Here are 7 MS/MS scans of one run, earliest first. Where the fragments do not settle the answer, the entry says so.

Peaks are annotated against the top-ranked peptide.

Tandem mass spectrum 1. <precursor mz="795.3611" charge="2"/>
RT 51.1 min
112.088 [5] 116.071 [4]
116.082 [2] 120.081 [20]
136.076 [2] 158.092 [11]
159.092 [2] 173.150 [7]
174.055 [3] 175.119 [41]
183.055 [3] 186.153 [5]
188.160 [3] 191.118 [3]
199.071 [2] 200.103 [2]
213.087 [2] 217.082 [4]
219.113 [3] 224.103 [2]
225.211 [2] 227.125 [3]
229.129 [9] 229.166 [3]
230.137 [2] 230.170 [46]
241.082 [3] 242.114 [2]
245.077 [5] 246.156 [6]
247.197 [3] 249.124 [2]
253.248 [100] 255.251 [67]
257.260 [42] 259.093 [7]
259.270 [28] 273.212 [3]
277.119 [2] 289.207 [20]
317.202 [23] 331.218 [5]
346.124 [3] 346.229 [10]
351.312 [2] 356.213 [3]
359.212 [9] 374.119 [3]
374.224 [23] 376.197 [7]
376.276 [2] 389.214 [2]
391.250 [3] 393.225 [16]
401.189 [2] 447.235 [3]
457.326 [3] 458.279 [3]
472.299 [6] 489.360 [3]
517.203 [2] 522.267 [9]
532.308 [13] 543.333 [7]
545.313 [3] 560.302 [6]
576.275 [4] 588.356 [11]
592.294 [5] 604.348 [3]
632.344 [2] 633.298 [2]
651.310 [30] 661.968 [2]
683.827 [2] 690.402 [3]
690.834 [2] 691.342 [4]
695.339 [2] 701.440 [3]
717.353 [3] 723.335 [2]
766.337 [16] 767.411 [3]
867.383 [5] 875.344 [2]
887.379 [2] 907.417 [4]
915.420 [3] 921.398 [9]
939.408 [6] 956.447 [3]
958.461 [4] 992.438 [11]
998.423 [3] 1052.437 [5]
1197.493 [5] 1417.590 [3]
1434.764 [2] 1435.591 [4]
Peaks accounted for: [(112.09, "imm(R-NH3)"), (120.08, "imm(F)"), (158.09, "y1-NH3+"), (159.09, "imm(W)"), (175.12, "y1+"), (229.13, "y2-NH3+"), (230.17, "intact tag"), (246.16, "y2+"), (289.21, "a1+"), (317.20, "b1+"), (346.12, "TDE internal"), (346.23, "a2+"), (356.21, "b2-H2O+"), (374.12, "DEE internal"), (374.22, "b2+"), (376.20, "y3-NH3+"), (393.23, "y3+"), (522.27, "y4+"), (592.29, "b3+"), (633.30, "y5-H2O+"), (651.31, "y5+"), (695.34, "a4+"), (723.34, "b4+"), (766.34, "y6+"), (867.38, "y7+"), (921.40, "b6-H2O+"), (939.41, "b6+"), (998.42, "y8+"), (1197.49, "b8+")]
Best hit: [+229.1629]-SGW[+31.9898]MTDEEFAR
Reliability: favoured
Competing matches: [+229.1629]-SGWM[+31.9898]TDEEFAR [outside chance]
The site of the modification is ambiguous.

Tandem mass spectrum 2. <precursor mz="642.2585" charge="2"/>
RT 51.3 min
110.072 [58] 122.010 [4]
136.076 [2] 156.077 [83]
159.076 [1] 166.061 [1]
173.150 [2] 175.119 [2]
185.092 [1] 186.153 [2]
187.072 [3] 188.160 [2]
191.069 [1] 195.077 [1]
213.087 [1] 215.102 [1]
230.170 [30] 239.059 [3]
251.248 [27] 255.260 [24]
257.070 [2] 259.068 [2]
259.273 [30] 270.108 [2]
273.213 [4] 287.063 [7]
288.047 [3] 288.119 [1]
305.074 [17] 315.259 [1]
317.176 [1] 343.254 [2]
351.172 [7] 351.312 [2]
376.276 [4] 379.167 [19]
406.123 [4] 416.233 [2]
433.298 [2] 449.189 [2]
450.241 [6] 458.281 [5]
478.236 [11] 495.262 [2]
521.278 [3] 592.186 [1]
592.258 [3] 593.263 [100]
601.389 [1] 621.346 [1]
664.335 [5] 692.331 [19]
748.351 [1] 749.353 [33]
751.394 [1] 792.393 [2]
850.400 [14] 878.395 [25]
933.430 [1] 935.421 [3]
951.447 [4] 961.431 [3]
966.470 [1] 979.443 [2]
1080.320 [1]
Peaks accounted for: [(110.07, "imm(H)"), (156.08, "y1+"), (159.08, "GE-CO internal"), (187.07, "GE internal"), (215.10, "VD internal"), (230.17, "intact tag"), (270.11, "GET-H2O internal"), (287.06, "y2-H2O+"), (288.12, "GET internal"), (305.07, "y2+"), (351.17, "a1+"), (379.17, "b1+"), (406.12, "y3+"), (450.24, "a2+"), (478.24, "b2+"), (592.19, "y5+"), (593.26, "b3+"), (664.34, "a4+"), (692.33, "b4+"), (749.35, "b5+"), (850.40, "a6+"), (878.40, "b6+"), (951.45, "a7+"), (961.43, "b7-H2O+"), (979.44, "b7+")]
Best hit: [+229.1629]-C[+45.9877]VDVGETC[+45.9877]H
Reliability: probable
Competing matches: nothing close

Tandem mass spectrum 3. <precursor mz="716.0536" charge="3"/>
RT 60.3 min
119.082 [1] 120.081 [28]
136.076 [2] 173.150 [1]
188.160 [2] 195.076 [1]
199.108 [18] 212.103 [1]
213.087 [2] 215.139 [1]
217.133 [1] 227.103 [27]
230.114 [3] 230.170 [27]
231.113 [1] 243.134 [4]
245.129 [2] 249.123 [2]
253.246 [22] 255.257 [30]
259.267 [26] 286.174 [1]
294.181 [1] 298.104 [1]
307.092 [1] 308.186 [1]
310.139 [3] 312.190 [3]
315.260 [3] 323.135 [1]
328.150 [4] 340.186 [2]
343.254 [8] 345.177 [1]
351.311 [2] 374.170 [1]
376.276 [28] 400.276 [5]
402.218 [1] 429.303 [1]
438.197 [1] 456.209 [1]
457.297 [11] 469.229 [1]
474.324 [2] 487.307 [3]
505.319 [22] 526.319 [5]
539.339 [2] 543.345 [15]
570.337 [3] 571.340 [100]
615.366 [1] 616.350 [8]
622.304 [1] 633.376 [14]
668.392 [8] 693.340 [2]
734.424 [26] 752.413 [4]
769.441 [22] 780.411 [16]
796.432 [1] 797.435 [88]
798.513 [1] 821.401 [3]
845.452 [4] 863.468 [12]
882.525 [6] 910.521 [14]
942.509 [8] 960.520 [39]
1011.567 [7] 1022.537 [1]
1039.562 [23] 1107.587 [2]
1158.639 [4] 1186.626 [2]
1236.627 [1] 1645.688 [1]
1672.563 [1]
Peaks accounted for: [(120.08, "imm(F)"), (199.11, "PE-CO internal"), (212.10, "NP internal"), (215.14, "EI-CO internal"), (217.13, "FP-CO internal"), (227.10, "PE internal"), (230.11, "TQ internal"), (230.17, "intact tag"), (243.13, "EI internal"), (245.13, "FP internal"), (308.19, "y3-H2O++"), (310.14, "PET-H2O internal"), (315.26, "a1+"), (328.15, "PET internal"), (340.19, "PEI internal"), (343.25, "b1+"), (374.17, "EFP internal"), (376.28, "y1+"), (400.28, "b2+"), (429.30, "a3+"), (456.21, "PETQ internal"), (457.30, "b3+"), (469.23, "PEIE internal"), (487.31, "y2-H2O+"), (505.32, "y2+"), (543.35, "a4+"), (571.34, "b4+"), (615.37, "y3-H2O+"), (616.35, "y3-NH3+"), (633.38, "y3+"), (668.39, "b5+"), (734.42, "y4+"), (769.44, "a6+"), (780.41, "b6-NH3+"), (797.44, "b6+"), (845.45, "y5-H2O+"), (863.47, "y5+"), (882.53, "a7+"), (910.52, "b7+"), (942.51, "y6-H2O+"), (960.52, "y6+"), (1011.57, "a8+"), (1022.54, "b8-NH3+"), (1039.56, "b8+"), (1107.59, "y7+"), (1158.64, "a9+"), (1186.63, "b9+"), (1236.63, "y8+")]
Best hit: [+229.1629]-LGGNPEIEFPETQEK[+229.1629]
Reliability: secure
Competing matches: nothing close
Precursor error: +1.4 ppm | Matched intensity: 83%

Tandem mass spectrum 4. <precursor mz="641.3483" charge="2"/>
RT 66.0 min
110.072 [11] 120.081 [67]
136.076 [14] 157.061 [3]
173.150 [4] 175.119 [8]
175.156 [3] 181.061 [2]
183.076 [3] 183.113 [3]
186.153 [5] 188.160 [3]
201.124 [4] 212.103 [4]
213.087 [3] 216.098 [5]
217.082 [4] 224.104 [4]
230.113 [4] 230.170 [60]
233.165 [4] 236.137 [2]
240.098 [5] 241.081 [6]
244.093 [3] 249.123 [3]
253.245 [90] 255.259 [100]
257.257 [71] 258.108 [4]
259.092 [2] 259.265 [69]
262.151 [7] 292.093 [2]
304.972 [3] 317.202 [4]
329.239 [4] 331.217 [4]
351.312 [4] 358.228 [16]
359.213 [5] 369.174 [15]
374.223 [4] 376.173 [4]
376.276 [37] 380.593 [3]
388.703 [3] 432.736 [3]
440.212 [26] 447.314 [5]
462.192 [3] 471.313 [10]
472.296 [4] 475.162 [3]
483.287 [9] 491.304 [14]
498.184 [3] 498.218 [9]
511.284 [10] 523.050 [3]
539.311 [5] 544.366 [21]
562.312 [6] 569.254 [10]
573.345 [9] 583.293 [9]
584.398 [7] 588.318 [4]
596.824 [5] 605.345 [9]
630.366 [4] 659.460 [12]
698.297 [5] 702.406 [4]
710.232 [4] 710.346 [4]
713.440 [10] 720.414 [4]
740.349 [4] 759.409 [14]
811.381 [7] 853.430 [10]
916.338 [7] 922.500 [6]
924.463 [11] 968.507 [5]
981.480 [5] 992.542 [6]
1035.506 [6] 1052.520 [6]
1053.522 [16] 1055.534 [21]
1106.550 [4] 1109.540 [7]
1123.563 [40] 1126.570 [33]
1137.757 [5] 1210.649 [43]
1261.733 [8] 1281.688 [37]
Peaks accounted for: no ion series assigned
Best hit: no reliable match

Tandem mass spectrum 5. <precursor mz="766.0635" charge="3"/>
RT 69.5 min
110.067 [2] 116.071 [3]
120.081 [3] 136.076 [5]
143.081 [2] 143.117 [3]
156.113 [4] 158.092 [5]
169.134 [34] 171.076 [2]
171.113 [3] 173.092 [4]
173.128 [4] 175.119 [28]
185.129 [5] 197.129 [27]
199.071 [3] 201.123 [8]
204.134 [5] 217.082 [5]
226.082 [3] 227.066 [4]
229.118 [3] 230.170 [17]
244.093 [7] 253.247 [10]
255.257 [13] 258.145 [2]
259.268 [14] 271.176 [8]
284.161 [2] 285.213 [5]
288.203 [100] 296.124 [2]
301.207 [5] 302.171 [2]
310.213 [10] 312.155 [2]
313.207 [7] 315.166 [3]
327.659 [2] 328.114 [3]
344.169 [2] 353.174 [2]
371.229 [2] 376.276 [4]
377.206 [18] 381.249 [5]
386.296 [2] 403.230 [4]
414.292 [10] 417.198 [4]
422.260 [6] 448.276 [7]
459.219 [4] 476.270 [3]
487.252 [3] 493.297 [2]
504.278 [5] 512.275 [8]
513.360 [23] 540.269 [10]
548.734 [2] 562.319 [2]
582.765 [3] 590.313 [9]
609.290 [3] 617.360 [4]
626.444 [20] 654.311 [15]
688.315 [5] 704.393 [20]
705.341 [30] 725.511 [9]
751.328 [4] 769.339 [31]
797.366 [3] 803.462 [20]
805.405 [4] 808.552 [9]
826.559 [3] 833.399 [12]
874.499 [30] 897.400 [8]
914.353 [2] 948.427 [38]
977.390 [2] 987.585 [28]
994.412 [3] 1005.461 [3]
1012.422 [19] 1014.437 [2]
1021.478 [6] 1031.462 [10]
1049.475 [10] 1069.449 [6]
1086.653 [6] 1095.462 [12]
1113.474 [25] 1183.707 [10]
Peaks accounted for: [(136.08, "imm(Y)"), (143.12, "AV-CO internal"), (158.09, "y1-NH3+"), (169.13, "PV-CO internal"), (171.11, "AV internal"), (173.13, "SL-CO internal"), (175.12, "y1+"), (185.13, "IA internal"), (197.13, "PV internal"), (199.07, "DT-H2O internal"), (201.12, "SL internal"), (217.08, "DT internal"), (229.12, "DI internal"), (230.17, "intact tag"), (244.09, "DQ internal"), (258.15, "AVS internal"), (271.18, "y2-NH3+"), (284.16, "SLT-H2O internal"), (288.20, "y2+"), (302.17, "SLT internal"), (310.21, "PVI internal"), (371.23, "IAVS internal"), (377.21, "b1+"), (381.25, "PVIA internal"), (403.23, "y3+"), (417.20, "SLTD internal"), (476.27, "b2-CH4SO+"), (487.25, "y4-NH3+"), (504.28, "y4+"), (512.28, "a2+"), (540.27, "b2+"), (590.31, "b3-CH4SO+"), (617.36, "y5+"), (654.31, "b3+"), (704.39, "y6+"), (705.34, "b4-CH4SO+"), (751.33, "b4-H2O+"), (769.34, "b4+"), (803.46, "y7+"), (833.40, "b5-CH4SO+"), (874.50, "y8+"), (897.40, "b5+"), (948.43, "b6-CH4SO+"), (987.59, "y9+"), (994.41, "b6-H2O+"), (1012.42, "b6+"), (1049.48, "b7-CH4SO+"), (1086.65, "y10+"), (1095.46, "b7-H2O+"), (1113.47, "b7+"), (1183.71, "y11+")]
Best hit: [+229.1629]-M[+15.9949]YNDQDTPVIAVSLTDIR
Reliability: secure
Competing matches: nothing close
Precursor error: +2.9 ppm | Matched intensity: 73%

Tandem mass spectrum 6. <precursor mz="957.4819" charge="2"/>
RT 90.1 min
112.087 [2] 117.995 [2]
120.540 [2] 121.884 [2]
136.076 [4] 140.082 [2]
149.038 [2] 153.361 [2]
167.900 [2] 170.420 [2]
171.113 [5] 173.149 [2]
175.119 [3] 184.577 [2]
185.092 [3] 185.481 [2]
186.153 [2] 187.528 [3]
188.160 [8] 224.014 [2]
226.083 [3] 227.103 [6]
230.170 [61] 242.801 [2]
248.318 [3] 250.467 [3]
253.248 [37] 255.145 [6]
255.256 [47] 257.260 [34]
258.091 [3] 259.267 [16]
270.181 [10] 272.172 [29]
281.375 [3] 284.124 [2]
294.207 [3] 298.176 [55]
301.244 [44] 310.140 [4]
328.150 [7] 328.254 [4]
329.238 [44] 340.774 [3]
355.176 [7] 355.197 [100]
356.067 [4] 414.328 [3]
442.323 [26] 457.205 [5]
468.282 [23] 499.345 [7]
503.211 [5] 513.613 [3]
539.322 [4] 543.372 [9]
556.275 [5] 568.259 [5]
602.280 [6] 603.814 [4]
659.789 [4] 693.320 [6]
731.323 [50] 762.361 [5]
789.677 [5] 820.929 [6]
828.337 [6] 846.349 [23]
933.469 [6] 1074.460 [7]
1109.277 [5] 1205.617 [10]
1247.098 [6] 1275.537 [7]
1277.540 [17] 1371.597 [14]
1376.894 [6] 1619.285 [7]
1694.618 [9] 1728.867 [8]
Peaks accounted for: [(136.08, "imm(Y)"), (230.17, "intact tag"), (301.24, "a1+"), (329.24, "b1+"), (414.33, "a2+"), (442.32, "b2+"), (543.37, "b3+"), (568.26, "y5+"), (731.32, "y6+"), (828.34, "y7-H2O+"), (846.35, "y7+"), (1074.46, "y9+"), (1371.60, "y12+")]
Best hit: [+229.1629]-VLTPAEIDDYLGEVE plus a sodium ion in place of a proton (+21.982 Da), site not determined
Reliability: probable
Competing matches: nothing close

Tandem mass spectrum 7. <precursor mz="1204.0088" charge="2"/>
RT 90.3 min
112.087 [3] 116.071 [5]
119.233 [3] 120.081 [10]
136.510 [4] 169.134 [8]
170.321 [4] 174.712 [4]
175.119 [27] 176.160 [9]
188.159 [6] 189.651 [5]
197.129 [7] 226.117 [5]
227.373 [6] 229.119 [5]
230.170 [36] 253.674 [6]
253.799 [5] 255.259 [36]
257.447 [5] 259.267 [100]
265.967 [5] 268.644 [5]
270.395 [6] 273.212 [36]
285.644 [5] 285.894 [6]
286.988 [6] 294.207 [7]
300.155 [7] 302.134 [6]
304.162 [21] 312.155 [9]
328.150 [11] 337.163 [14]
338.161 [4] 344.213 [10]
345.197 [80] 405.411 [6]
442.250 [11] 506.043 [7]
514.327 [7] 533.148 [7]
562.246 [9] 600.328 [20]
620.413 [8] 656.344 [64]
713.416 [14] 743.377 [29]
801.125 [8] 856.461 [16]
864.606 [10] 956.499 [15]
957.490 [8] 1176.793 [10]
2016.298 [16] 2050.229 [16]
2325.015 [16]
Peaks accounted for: [(112.09, "imm(R-NH3)"), (120.08, "imm(F)"), (175.12, "y1+"), (230.17, "intact tag"), (302.13, "VDS internal"), (304.16, "y2+"), (312.16, "PVD internal"), (345.20, "b1+"), (442.25, "b2+"), (562.25, "y4+"), (656.34, "b4+"), (743.38, "b5+"), (856.46, "b6+")]
Best hit: [+229.1629]-DPVDSIIFGC[+45.9877]SSC[+45.9877]AEEEER
Reliability: probable
Competing matches: nothing close

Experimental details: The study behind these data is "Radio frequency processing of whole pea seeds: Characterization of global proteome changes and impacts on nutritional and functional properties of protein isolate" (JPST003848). This one is from Lathyrus oleraceus subsp. oleraceus. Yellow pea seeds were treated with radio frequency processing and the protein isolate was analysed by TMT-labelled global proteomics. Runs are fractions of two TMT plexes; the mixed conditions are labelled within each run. Sample conditions: material: seed protein isolate. The protein sample was treated with trypsin for digestion. The instrument used was Q Exactive.